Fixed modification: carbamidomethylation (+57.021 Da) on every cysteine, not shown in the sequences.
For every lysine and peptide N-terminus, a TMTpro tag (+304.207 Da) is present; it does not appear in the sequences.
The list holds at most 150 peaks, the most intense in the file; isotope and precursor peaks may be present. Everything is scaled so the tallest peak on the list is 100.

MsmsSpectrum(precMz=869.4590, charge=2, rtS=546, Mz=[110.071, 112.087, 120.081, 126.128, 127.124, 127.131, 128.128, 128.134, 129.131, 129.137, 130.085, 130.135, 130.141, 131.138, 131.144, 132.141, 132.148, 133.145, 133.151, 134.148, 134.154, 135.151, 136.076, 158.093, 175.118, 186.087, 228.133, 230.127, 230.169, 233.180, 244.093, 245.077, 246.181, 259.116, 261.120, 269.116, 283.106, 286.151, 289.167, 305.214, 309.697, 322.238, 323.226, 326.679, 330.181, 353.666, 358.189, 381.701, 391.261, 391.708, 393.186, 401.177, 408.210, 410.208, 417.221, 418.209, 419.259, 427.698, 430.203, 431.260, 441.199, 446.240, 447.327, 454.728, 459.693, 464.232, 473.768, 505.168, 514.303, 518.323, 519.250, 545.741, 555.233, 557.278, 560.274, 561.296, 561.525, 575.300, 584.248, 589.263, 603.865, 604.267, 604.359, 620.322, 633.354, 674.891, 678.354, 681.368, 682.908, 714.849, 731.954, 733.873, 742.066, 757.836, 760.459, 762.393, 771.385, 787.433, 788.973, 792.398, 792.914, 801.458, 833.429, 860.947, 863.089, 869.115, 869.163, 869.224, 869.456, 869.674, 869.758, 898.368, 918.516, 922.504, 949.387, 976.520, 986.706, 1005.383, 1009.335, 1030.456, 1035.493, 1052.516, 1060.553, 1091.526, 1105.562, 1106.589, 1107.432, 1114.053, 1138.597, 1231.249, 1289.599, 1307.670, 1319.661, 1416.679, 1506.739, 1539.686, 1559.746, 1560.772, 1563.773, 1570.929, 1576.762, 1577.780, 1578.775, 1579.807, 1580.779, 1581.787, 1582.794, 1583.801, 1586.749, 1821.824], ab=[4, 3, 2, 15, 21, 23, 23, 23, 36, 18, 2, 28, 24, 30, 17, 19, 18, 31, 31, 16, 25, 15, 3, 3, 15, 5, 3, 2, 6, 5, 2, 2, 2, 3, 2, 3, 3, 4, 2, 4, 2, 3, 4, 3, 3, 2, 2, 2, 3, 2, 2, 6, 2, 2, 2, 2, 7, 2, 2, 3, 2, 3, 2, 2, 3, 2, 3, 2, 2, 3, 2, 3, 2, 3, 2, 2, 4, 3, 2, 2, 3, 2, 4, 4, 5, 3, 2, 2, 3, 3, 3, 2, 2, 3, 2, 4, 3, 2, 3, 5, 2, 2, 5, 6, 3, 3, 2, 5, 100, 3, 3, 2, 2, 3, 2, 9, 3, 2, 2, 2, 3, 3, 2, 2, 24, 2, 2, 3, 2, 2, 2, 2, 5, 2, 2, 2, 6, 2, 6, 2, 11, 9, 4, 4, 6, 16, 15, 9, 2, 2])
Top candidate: NVDEAINFINER
Confidence in the match: 0.99
Other possibilities: none in contention
Elemental formula: C69[13C]7H121N19[15N]2O25 | Precursor error: +0.9 ppm | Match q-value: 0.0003 | Protein: Aldehyde dehydrogenase family 3 member A2 (ALDH3A2, P51648) | Protein's organism: Homo sapiens | Measured neutral mass: 1736.903 Da | Residues the ladder does not order: F8-I9, N10-E11
Assignments:
imm(R-NH3)	112.09
imm(F)	120.08
reporter	126.13
reporter	127.12
reporter	127.13
reporter	128.13
reporter	128.13
reporter	129.13
reporter	129.14
reporter	130.14
reporter	130.14
reporter	131.14
reporter	131.14
reporter	132.14
reporter	132.15
reporter	133.15
reporter	133.15
reporter	134.15
reporter	134.15
reporter	135.15
y1-NH3	158.09
y1	175.12
y2-H2O	286.15
intact tag	305.21
a1	391.26
y3-NH3	401.18
y3	418.21
b1	419.26
internal AINF	446.24
b2	518.32
b3	633.35
y5	678.35
b4	762.39
y6	792.40
b5	833.43
p-NH3++	860.95
p++	869.46
y8	976.52
b7	1060.55
y9	1105.56
y11	1319.66
b11	1563.77

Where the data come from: The sample was taken from Homo sapiens. Sample details: run type: fraction series; material: spinal cord tissue; extract: high-pH reversed-phase peptide fraction; fraction: 62. The enzyme used for digestion was trypsin. MS/MS on Orbitrap Astral, fragmentation by HCD.